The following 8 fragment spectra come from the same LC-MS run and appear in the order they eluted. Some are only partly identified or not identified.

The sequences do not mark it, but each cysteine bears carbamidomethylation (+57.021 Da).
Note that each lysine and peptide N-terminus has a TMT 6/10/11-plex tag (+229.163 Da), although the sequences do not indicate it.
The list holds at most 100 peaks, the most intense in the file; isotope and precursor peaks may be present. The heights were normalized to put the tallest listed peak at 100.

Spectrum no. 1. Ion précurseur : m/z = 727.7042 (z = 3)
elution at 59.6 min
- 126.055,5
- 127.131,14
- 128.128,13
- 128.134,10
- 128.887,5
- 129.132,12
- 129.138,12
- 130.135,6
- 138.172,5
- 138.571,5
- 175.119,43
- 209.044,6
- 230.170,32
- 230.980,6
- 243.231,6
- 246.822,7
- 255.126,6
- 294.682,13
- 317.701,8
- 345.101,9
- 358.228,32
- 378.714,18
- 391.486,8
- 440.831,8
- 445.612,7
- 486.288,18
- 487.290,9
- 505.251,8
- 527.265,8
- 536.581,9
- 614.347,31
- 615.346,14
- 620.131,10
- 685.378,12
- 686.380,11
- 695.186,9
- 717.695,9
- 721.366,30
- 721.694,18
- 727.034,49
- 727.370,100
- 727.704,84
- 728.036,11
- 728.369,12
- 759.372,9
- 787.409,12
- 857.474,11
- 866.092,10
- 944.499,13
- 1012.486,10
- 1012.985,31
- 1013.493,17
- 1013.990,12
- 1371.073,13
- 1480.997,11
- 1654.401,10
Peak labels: 175.119 is y1 +R | 294.682 is y5^2 | 358.228 is b1 +Q | 486.288 is b2 +Q | 614.347 is b3 +Q | 685.378 is b4 +A | 857.474 is b6 +AT | 944.499 is b7 +S | 787.409 is y7-NH3 | 721.366 is precursor-NH3^3 | 727.034 is precursor^3 | 230.170 is whole tag | 127.131 is reporter | 128.128 is reporter | 128.134 is reporter | 129.132 is reporter | 129.138 is reporter | 130.135 is reporter | 487.290 is b2 isotope | 615.346 is b3 isotope | 686.380 is b4 isotope | 721.694 is precursor-NH3^3 isotope | 727.370 is precursor^3 isotope | 727.704 is precursor^3 2nd isotope | 728.036 is precursor^3 3rd isotope
First choice: QQQAATSESSQSEASVRR at M+2
Conf.: highly likely, 90%
Monoisotopic mass: 2178.0828 Da
Precursor neutral mass: 2180.091 Da (M+2 peak)
Order not fixed by the main ion series: A5-T6, E8-E13, A14-R17

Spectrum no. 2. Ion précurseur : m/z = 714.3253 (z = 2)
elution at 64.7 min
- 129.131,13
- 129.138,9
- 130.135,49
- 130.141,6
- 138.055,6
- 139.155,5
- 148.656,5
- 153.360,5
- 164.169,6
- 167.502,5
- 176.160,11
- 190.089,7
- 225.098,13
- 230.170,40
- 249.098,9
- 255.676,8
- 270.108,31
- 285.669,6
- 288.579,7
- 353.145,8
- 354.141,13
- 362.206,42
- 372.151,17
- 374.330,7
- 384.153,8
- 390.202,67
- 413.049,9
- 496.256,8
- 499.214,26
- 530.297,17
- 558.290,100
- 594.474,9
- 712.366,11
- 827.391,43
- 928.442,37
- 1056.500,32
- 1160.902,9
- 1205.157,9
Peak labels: 372.151 is y3 +HSE | 390.202 is b1 +C | 558.290 is b3 +PA | 712.366 is b5 +PG | 827.391 is b6 +D | 928.442 is b7 +T | 1056.500 is b8 +Q | 354.141 is y3-H2O | 362.206 is a1 | 530.297 is a3 | 225.098 is HS internal | 270.108 is PGD internal | 499.214 is PGDTQ internal | 230.170 is whole tag | 129.131 is reporter | 129.138 is reporter | 130.135 is reporter | 130.141 is reporter
First choice: CPAPGDTQHSE
Conf.: almost certain, 99%
Monoisotopic mass: 1426.6350 Da
Precursor neutral mass: 1426.636 Da
Order not fixed by the main ion series: P2-A3, P4-G5, H9-E11

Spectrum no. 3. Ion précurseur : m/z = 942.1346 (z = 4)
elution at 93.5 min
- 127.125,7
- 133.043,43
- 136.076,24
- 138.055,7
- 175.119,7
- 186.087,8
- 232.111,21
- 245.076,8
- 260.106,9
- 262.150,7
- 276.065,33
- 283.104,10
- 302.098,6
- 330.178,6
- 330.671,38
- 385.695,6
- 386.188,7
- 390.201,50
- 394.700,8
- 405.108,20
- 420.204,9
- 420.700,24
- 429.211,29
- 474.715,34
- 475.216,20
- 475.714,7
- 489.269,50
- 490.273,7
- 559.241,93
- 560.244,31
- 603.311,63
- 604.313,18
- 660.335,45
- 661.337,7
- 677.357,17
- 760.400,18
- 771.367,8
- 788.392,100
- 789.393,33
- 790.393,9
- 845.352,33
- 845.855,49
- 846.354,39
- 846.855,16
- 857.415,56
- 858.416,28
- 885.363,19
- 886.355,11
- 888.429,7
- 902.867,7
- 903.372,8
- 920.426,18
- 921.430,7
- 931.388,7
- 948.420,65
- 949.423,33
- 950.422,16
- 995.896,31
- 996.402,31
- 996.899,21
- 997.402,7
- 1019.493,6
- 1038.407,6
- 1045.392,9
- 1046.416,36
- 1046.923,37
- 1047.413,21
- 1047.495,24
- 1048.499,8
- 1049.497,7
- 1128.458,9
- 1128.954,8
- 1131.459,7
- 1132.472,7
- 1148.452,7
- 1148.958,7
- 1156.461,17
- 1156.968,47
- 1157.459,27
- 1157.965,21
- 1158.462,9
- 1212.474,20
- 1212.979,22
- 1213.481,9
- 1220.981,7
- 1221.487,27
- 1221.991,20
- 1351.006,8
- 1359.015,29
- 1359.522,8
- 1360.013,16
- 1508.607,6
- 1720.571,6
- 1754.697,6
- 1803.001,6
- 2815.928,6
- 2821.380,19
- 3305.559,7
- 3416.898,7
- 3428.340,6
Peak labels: 175.119 is y1 +R | 262.150 is y2 +S | 559.241 is y4 +CH | 885.363 is y7 +PND | 1045.392 is y8 +C | 845.352 is y13^2 | 902.867 is y14^2 +D | 995.896 is y16^2 +GE | 1046.416 is y17^2 +T | 1156.461 is y19^2 +GY | 1220.981 is y20^2 +E | 390.201 is b1 +C | 489.269 is b2 +V | 603.311 is b3 +N | 660.335 is b4 +G | 788.392 is b5 +Q | 948.420 is b6 +C | 1047.495 is b7 +V | 1508.607 is b11 | 1212.474 is y20-NH3^2 | 771.367 is b5-NH3 | 931.388 is b6-NH3 | 1754.697 is b13-H2O | 760.400 is a5 | 920.426 is a6 | 1019.493 is a7 | 186.087 is GQ internal | 232.111 is CV-CO internal | 245.076 is DE internal | 260.106 is CV internal | 276.065 is CD internal | 302.098 is DEG internal | 405.108 is CDE internal | 133.043 is imm C(cam) | 136.076 is imm Y | 127.125 is reporter | 490.273 is b2 isotope | 560.244 is y4 isotope | 604.313 is b3 isotope | 661.337 is b4 isotope | 789.393 is b5 isotope | 790.393 is b5 2nd isotope | 845.855 is y13^2 isotope | 846.354 is y13^2 2nd isotope | 846.855 is y13^2 3rd isotope | 903.372 is y14^2 isotope | 921.430 is a6 isotope | 949.423 is b6 isotope | 950.422 is b6 2nd isotope | 996.402 is y16^2 isotope | 996.899 is y16^2 2nd isotope | 997.402 is y16^2 3rd isotope | 1046.923 is y17^2 isotope | 1048.499 is b7 isotope | 1049.497 is b7 2nd isotope | 1156.968 is y19^2 isotope | 1212.979 is y20-NH3^2 isotope | 1213.481 is y20-NH3^2 2nd isotope | 1221.487 is y20^2 isotope | 1221.991 is y20^2 2nd isotope
First choice: CVNGQCVCDEGYTGEDCSQLRCPNDCHSR at M+3
Conf.: almost certain, 99%
Monoisotopic mass: 3761.5007 Da
Precursor neutral mass: 3764.509 Da (M+3 peak)
Order not fixed by the main ion series: C8-D9, G14-E15, C17-R21, P23-D25, C26-H27

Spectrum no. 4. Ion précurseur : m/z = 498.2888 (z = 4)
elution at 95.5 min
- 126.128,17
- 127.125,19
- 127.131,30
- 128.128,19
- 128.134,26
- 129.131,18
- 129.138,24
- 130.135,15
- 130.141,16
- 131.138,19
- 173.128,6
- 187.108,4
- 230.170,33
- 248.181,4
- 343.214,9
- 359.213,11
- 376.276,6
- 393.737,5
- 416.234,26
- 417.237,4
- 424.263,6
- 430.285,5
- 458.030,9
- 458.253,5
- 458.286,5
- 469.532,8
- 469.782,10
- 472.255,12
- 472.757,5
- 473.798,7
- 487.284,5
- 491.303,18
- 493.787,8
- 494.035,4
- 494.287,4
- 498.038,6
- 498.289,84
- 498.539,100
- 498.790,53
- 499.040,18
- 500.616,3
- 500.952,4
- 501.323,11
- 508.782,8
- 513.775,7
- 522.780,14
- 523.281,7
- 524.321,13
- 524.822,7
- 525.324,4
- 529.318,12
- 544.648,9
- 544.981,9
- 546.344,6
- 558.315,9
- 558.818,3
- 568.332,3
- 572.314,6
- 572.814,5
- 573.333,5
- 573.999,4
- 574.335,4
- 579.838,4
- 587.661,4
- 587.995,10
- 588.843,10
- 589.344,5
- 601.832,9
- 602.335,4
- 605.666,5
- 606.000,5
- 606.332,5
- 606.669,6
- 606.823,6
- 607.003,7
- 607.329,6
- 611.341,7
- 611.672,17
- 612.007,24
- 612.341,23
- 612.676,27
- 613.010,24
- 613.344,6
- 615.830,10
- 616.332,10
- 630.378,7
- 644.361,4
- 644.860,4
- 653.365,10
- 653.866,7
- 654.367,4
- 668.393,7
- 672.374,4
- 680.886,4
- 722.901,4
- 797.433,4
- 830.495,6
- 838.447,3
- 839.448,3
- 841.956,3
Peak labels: 376.276 is y1 +K | 416.234 is y9^3 | 501.323 is b3 +TGL | 630.378 is b4 +E | 830.495 is b6 +LS | 493.787 is b7^2 +R | 498.038 is precursor^4 | 230.170 is whole tag | 126.128 is reporter | 127.125 is reporter | 127.131 is reporter | 128.128 is reporter | 128.134 is reporter | 129.131 is reporter | 129.138 is reporter | 130.135 is reporter | 130.141 is reporter | 131.138 is reporter | 494.287 is b7^2 isotope | 498.289 is precursor^4 isotope | 498.539 is precursor^4 2nd isotope | 498.790 is precursor^4 3rd isotope
First choice: TGLELSRDPAGRMK at M+1
Conf.: less likely, 35%
Other contenders: something unlisted [more likely than not, 65%]
Precursor neutral mass: 1989.126 Da (M+1 peak)

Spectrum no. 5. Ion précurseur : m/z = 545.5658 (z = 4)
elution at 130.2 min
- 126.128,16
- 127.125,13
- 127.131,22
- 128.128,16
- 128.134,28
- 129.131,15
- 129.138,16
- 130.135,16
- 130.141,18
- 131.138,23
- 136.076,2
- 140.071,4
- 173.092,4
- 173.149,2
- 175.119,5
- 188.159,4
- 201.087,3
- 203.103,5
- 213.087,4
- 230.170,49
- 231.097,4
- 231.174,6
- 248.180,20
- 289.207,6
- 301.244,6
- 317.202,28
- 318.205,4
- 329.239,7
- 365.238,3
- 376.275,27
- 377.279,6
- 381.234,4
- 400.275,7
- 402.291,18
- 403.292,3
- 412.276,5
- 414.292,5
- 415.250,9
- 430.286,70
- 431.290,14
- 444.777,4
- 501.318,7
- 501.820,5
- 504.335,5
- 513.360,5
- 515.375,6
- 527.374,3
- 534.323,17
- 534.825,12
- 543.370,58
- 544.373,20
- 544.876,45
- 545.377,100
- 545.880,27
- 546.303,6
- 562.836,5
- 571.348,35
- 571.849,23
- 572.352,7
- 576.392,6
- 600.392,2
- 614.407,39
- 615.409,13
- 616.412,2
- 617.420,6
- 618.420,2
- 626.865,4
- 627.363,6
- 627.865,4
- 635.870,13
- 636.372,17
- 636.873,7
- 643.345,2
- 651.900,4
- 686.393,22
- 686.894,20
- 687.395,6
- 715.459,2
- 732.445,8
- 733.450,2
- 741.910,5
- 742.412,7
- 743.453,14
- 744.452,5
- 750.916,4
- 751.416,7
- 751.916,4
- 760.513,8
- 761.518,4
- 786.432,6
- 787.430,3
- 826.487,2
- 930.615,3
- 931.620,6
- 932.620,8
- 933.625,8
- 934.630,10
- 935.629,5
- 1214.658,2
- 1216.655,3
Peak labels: 376.275 is y1 +K | 504.335 is y2 +Q | 617.420 is y3 +L | 732.445 is y4 +D | 444.777 is y5^2 +R | 501.318 is y6^2 +L | 317.202 is b1 +S | 430.286 is b2 +I | 543.370 is b3 +L | 614.407 is b4 +A | 743.453 is b5 +E | 600.392 is y3-NH3 | 412.276 is b2-H2O | 826.487 is b6-H2O | 289.207 is a1 | 402.291 is a2 | 515.375 is a3 | 715.459 is a5 | 173.092 is AE-CO internal | 201.087 is AE internal | 203.103 is ET-CO internal | 213.087 is ET-H2O internal | 231.097 is ET internal | 230.170 is whole tag | 126.128 is reporter | 127.125 is reporter | 127.131 is reporter | 128.128 is reporter | 128.134 is reporter | 129.131 is reporter | 129.138 is reporter | 130.135 is reporter | 130.141 is reporter | 131.138 is reporter | 231.174 is whole tag isotope | 318.205 is b1 isotope | 377.279 is y1 isotope | 403.292 is a2 isotope | 431.290 is b2 isotope | 501.820 is y6^2 isotope | 544.373 is b3 isotope | 615.409 is b4 isotope | 616.412 is b4 2nd isotope | 618.420 is y3 isotope | 733.450 is y4 isotope | 744.452 is b5 isotope
First choice: SILAETEGM[Oxidation]LRDLQK at M+1
Conf.: highly likely, 90%
Monoisotopic mass: 2177.2131 Da
Precursor neutral mass: 2178.234 Da (M+1 peak)
Order not fixed by the main ion series: T6-M9

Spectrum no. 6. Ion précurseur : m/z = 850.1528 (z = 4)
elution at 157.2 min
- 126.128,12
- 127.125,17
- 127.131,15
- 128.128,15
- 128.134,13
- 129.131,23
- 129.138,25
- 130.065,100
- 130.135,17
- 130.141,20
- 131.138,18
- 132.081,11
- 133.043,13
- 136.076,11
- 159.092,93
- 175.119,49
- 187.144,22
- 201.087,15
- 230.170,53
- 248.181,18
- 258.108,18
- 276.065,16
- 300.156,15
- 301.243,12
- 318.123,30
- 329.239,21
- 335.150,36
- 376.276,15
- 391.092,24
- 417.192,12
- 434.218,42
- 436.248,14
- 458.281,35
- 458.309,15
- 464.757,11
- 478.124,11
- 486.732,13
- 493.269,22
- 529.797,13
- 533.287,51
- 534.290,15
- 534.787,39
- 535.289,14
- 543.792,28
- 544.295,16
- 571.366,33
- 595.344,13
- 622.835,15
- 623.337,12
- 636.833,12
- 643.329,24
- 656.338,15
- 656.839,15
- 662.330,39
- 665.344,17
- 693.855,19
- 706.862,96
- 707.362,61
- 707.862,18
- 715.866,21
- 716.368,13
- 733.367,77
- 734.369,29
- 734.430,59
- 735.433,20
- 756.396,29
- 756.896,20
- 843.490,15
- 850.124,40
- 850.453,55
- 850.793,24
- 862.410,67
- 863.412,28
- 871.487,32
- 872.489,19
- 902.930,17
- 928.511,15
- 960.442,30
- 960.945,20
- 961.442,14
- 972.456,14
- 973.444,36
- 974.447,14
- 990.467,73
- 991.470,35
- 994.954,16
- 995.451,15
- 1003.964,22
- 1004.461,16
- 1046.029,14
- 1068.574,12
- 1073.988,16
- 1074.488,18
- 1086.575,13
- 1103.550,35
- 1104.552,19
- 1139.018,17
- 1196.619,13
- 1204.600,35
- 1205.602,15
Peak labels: 175.119 is y1 +R | 335.150 is y2 +C | 434.218 is y3 +V | 533.287 is y4 +V | 662.330 is y5 +E | 733.367 is y6 +A | 862.410 is y7 +E | 990.467 is y8 +Q | 1103.550 is y9 +I | 1204.600 is y10 +T | 329.239 is b1 +V | 458.281 is b2 +E | 571.366 is b3 +I | 734.430 is b4 +Y | 871.487 is b5 +H | 436.248 is b5^2 | 928.511 is b6 +G | 464.757 is b6^2 | 493.269 is b7^2 +G | 1086.575 is b8 +T | 543.792 is b8^2 | 636.833 is b9^2 +W | 665.344 is b10^2 +G | 715.866 is b11^2 +T | 902.930 is b14^2 +VCD | 960.442 is b15^2 +D | 1003.964 is b16^2 +S | 318.123 is y2-NH3 | 417.192 is y3-NH3 | 972.456 is y8-H2O | 973.444 is y8-NH3 | 486.732 is y8-H2O^2 | 1068.574 is b8-H2O | 534.787 is b8-H2O^2 | 656.338 is b10-H2O^2 | 706.862 is b11-H2O^2 | 756.396 is b12-H2O^2 | 994.954 is b16-H2O^2 | 301.243 is a1 | 843.490 is a5 | 201.087 is EA internal | 258.108 is QE internal | 276.065 is CD internal | 300.156 is AEV internal | 391.092 is CDD internal | 478.124 is CDDS internal | 133.043 is imm C(cam) | 136.076 is imm Y | 159.092 is imm W | 230.170 is whole tag | 126.128 is reporter | 127.125 is reporter | 127.131 is reporter | 128.128 is reporter | 128.134 is reporter | 129.131 is reporter | 129.138 is reporter | 130.135 is reporter | 130.141 is reporter | 131.138 is reporter | 534.290 is y4 isotope | 535.289 is b8-H2O^2 isotope | 544.295 is b8^2 isotope | 656.839 is b10-H2O^2 isotope | 707.362 is b11-H2O^2 isotope | 707.862 is b11-H2O^2 2nd isotope | 716.368 is b11^2 isotope | 734.369 is y6 isotope | 735.433 is b4 isotope | 756.896 is b12-H2O^2 isotope | 863.412 is y7 isotope | 872.489 is b5 isotope | 960.945 is b15^2 isotope | 961.442 is b15^2 2nd isotope | 974.447 is y8-NH3 isotope | 991.470 is y8 isotope | 995.451 is b16-H2O^2 isotope | 1004.461 is b16^2 isotope | 1104.552 is y9 isotope | 1205.602 is y10 isotope
First choice: VEIYHGGTWGTVCDDSWTIQEAEVVCR at M+1
Conf.: almost certain, 99%
Monoisotopic mass: 3395.5754 Da
Precursor neutral mass: 3396.582 Da (M+1 peak)
Order not fixed by the main ion series: V12-D14

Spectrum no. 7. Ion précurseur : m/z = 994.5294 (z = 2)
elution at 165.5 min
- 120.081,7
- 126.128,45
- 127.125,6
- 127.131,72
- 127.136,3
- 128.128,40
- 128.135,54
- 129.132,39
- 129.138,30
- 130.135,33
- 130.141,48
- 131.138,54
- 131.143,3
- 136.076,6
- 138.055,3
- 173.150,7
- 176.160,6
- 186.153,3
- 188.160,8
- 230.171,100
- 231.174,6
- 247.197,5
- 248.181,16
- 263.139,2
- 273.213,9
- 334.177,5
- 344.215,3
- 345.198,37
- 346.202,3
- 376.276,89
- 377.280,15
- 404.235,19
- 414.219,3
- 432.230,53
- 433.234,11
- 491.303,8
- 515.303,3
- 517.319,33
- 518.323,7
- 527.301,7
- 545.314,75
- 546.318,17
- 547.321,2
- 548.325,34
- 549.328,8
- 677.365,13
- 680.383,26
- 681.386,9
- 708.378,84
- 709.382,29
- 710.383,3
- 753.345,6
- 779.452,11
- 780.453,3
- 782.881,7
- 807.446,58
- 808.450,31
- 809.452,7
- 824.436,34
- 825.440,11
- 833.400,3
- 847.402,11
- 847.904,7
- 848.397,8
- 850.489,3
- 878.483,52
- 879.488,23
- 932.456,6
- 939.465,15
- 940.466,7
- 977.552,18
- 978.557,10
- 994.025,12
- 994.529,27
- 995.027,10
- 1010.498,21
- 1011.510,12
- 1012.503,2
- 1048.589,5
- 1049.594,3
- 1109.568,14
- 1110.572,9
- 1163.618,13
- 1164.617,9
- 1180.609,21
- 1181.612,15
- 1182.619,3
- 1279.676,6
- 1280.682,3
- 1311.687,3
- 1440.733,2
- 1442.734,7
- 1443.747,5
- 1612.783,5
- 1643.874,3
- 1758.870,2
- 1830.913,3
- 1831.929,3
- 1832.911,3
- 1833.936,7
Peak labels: 376.276 is y1 +K | 491.303 is y2 +D | 548.325 is y3 +G | 677.365 is y4 +E | 824.436 is y5 +F | 939.465 is y6 +D | 1010.498 is y7 +A | 1109.568 is y8 +V | 1180.609 is y9 +A | 1279.676 is y10 +V | 1442.734 is y11 +Y | 345.198 is b1 +D | 432.230 is b2 +S | 545.314 is b3 +L | 708.378 is b4 +Y | 807.446 is b5 +V | 878.483 is b6 +A | 977.552 is b7 +V | 1048.589 is b8 +A | 1163.618 is b9 +D | 414.219 is b2-H2O | 527.301 is b3-H2O | 404.235 is a2 | 517.319 is a3 | 680.383 is a4 | 779.452 is a5 | 850.489 is a6 | 994.025 is precursor^2 | 263.139 is YV internal | 334.177 is YVA internal | 120.081 is imm F | 136.076 is imm Y | 230.171 is whole tag | 126.128 is reporter | 127.125 is reporter | 127.131 is reporter | 127.136 is reporter | 128.128 is reporter | 128.135 is reporter | 129.132 is reporter | 129.138 is reporter | 130.135 is reporter | 130.141 is reporter | 131.138 is reporter | 131.143 is reporter | 231.174 is whole tag isotope | 346.202 is b1 isotope | 377.280 is y1 isotope | 433.234 is b2 isotope | 518.323 is a3 isotope | 546.318 is b3 isotope | 547.321 is b3 2nd isotope | 549.328 is y3 isotope | 681.386 is a4 isotope | 709.382 is b4 isotope | 710.383 is b4 2nd isotope | 780.453 is a5 isotope | 808.450 is b5 isotope | 809.452 is b5 2nd isotope | 825.440 is y5 isotope | 879.488 is b6 isotope | 940.466 is y6 isotope | 978.557 is b7 isotope | 994.529 is precursor^2 isotope | 995.027 is precursor^2 2nd isotope | 1011.510 is y7 isotope | 1049.594 is b8 isotope | 1110.572 is y8 isotope | 1164.617 is b9 isotope | 1181.612 is y9 isotope | 1182.619 is y9 2nd isotope | 1280.682 is y10 isotope | 1443.747 is y11 isotope
First choice: DSLYVAVADFEGDK at M+1
Conf.: almost certain, 99%
Monoisotopic mass: 1986.0352 Da
Precursor neutral mass: 1987.044 Da (M+1 peak)
Order not fixed by the main ion series: none

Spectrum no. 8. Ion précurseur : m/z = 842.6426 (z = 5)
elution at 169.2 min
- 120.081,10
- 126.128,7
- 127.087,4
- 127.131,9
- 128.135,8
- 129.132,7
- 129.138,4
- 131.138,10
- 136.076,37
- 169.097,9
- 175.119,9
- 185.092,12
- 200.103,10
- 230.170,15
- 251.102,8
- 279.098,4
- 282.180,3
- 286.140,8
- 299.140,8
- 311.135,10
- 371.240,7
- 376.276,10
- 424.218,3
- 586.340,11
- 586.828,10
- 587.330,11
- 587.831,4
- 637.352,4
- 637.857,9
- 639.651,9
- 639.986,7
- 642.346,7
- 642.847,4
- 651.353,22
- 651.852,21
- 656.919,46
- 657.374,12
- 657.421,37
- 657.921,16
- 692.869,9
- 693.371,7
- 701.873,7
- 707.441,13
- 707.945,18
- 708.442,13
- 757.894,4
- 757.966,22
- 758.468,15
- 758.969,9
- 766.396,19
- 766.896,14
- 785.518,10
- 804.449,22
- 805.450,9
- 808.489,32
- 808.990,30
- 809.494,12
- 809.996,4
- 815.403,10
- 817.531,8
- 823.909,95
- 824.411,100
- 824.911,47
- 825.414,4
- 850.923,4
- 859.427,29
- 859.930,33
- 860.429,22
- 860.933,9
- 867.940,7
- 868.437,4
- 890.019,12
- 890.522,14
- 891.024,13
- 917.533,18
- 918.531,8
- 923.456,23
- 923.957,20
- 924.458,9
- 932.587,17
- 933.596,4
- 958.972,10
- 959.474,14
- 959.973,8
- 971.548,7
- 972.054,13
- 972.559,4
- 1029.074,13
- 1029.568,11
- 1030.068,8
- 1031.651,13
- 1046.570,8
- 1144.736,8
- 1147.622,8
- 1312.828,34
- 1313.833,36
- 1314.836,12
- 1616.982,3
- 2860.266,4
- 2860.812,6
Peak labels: 175.119 is y1 +R | 371.240 is y3 +PV | 785.518 is y5 +GK | 932.587 is y6 +F | 1031.651 is y7 +V | 1144.736 is y8 +L | 1312.828 is y10 +PA | 656.919 is y10^2 | 707.441 is y11^2 +T | 757.966 is y12^2 +T | 808.489 is y13^2 +T | 890.019 is y14^2 +Y | 971.548 is y15^2 +Y | 1029.074 is y16^2 +D | 586.340 is b3 +INE | 657.374 is b4 +A | 804.449 is b5 +F | 917.533 is b6 +I | 1046.570 is b7 +E | 282.180 is PAL internal | 286.140 is AVD internal | 120.081 is imm F | 136.076 is imm Y | 230.170 is whole tag | 126.128 is reporter | 127.131 is reporter | 128.135 is reporter | 129.132 is reporter | 129.138 is reporter | 131.138 is reporter | 657.421 is y10^2 isotope | 657.921 is y10^2 2nd isotope | 707.945 is y11^2 isotope | 708.442 is y11^2 2nd isotope | 758.468 is y12^2 isotope | 758.969 is y12^2 2nd isotope | 805.450 is b5 isotope | 808.990 is y13^2 isotope | 809.494 is y13^2 2nd isotope | 809.996 is y13^2 3rd isotope | 890.522 is y14^2 isotope | 891.024 is y14^2 2nd isotope | 918.531 is b6 isotope | 933.596 is y6 isotope | 972.054 is y15^2 isotope | 972.559 is y15^2 2nd isotope | 1029.568 is y16^2 isotope | 1030.068 is y16^2 2nd isotope | 1313.833 is y10 isotope | 1314.836 is y10 2nd isotope
First choice: INEAFIEM[Oxidation]ATTEDAQAAVDYYTTTPALVFGKPVR at M+2
Conf.: almost certain, 98%
Monoisotopic mass: 4206.1601 Da
Precursor neutral mass: 4208.177 Da (M+2 peak)
Order not fixed by the main ion series: I1-E3, M8-V18, P25-A26, G30-K31, P32-V33

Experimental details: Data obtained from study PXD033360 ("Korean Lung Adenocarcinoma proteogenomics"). The sample originates from Homo sapiens. Proteogenomic study of lung adenocarcinoma in never-smokers lacking EGFR and ALK alterations, integrating genome, transcriptome and TMT-based proteome and phosphoproteome of tumors and adjacent normal tissue. Tumors were classified into proliferation, immune, angiogenesis and metabolism subgroups with distinct outcomes. Each run is one high-pH fraction of a TMT 10-plex set mixing several patients' samples. Sample details: material: lung tissue; clinical group: never-smoker lung adenocarcinoma without EGFR or ALK alteration; extract: tryptic peptides, high-pH reversed-phase fraction, global proteome; fraction: 6. The protein sample was treated with trypsin for digestion. Instrument used: Q Exactive. Fragmentation used: HCD.